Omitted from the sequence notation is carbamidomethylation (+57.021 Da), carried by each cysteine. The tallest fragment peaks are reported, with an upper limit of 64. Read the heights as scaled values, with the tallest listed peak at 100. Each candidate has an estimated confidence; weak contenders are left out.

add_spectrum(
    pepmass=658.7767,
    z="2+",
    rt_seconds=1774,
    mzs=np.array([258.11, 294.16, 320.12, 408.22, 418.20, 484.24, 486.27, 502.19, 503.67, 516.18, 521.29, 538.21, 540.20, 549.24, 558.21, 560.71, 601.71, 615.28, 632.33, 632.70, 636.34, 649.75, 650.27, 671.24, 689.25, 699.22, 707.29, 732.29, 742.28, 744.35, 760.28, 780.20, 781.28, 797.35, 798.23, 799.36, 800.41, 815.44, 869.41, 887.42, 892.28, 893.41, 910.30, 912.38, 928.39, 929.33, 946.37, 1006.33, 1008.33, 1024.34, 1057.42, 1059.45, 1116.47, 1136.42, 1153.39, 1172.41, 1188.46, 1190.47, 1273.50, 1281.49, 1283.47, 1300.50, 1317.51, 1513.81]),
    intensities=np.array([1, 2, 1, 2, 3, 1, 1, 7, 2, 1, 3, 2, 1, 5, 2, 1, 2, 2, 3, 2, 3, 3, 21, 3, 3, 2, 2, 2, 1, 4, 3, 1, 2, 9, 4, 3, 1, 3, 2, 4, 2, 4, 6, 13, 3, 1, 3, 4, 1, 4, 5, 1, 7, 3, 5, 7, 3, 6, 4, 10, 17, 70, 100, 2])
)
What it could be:
  EAGFDFTMGGER, 95%
PTMs: none
Matched intensity: 17%
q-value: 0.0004
Taxon: Periconia digitata
Order not fixed by the main ion series: E1-A2, F6-T7, G9-R12
Explained peaks:
b3: 258.11
y4: 418.20
b5-H2O: 502.19
y5: 549.24
parent-NH3²⁺: 650.27
y7: 797.35
y8: 912.38
y9: 1059.45
y10: 1116.47

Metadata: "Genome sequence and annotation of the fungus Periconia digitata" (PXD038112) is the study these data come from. The biological source of the sample is Periconia digitata. The sample: strain: Y3 (CNCM I-4278); material: mycelium. Protease: trypsin. These spectra were measured on timsTOF Pro.